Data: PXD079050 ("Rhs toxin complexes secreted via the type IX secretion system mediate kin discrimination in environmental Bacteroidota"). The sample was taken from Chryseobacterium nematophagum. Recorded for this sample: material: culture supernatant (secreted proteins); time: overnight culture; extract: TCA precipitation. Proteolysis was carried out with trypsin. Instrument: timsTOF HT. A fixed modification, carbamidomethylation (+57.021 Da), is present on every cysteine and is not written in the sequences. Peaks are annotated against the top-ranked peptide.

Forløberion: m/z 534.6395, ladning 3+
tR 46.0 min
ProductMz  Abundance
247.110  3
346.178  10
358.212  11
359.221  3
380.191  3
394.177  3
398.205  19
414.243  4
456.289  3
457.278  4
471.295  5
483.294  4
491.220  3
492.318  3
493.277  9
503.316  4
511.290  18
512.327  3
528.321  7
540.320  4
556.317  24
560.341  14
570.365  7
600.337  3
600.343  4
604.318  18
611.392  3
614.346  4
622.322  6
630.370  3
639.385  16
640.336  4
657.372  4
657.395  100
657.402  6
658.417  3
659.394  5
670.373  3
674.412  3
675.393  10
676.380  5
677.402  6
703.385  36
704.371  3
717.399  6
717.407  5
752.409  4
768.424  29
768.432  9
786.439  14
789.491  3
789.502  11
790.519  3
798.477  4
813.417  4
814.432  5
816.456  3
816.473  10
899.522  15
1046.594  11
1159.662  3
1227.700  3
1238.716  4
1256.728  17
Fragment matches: 247.110 b2, 346.178 b3, 358.212 internal PLF, 398.205 internal PGDK, 457.278 internal VPLF, 471.295 internal PLFI, 492.318 b5-CH4SO, 503.316 y4, 511.290 internal PGDKI, 528.321 a5, 556.317 b5, 560.341 y5, 600.337 internal PLFIE, 639.385 y6-H2O, 657.395 y6, 675.393 a6, 703.385 b6, 768.424 y7-H2O, 786.439 y7, 816.473 b7, 899.522 y8, 1046.594 y9, 1159.662 y10, 1238.716 y11-H2O, 1256.728 y11
Match: VM[Oxidation]VPLFIEPGDKIK - 99%
PTMs: oxidation on M2; Formula: C75H124N16O20S; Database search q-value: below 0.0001; Source protein: Elongation factor P (efp, A0A3M7TFM6); Protein's organism: Chryseobacterium nematophagum; Measured neutral mass: 1600.897 Da; Residues whose order the peaks leave open: V1-M2, D11-K14